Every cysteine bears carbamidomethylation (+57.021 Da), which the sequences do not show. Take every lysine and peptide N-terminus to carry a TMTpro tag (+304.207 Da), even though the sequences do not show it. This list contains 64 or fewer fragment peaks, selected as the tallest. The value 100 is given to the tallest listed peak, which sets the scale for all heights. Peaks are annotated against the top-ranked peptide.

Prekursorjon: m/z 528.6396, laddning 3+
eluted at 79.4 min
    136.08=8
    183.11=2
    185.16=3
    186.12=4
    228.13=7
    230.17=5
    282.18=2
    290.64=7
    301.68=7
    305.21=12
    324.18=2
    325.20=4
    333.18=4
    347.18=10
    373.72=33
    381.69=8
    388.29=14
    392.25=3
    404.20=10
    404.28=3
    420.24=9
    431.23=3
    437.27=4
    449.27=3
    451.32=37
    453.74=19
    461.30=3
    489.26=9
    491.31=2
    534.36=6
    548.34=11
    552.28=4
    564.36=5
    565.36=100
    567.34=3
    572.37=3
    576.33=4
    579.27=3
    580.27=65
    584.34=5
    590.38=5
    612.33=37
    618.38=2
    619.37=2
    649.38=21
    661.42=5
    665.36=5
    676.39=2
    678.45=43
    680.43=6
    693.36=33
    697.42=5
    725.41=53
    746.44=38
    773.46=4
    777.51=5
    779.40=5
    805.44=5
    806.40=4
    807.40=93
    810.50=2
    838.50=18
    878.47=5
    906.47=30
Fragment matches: y1 +K (451.32), y2 +N (565.36), y3 +L (678.45), y4 +V (777.51), b1 +D (420.24), b2 +C (580.27), b3 +L (693.36), b4 +N (807.40), b5 +V (906.47), y2-NH3 (548.34), y3-NH3 (661.42), a1 (392.25), a2 (552.28), a3 (665.36), a4 (779.40), a5 (878.47), internal-LN (228.13), cleaved tag (305.21)
Match: DCLNVLNK 0.99
Calculated monoisotopic mass: 1582.8998 Da
Precursor mass error: -1.8 ppm
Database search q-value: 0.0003
Neutral mass: 1582.897 Da
Order not shown by the fragments: none

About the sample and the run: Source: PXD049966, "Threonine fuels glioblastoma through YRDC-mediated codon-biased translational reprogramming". Source organism: Homo sapiens. Sample details: strain: GSC456; material: glioblastoma stem cells; health: glioblastoma; fraction: 04. The proteins were cleaved with trypsin. Peptides were fragmented with HCD and the spectra were recorded on Orbitrap Fusion Lumos.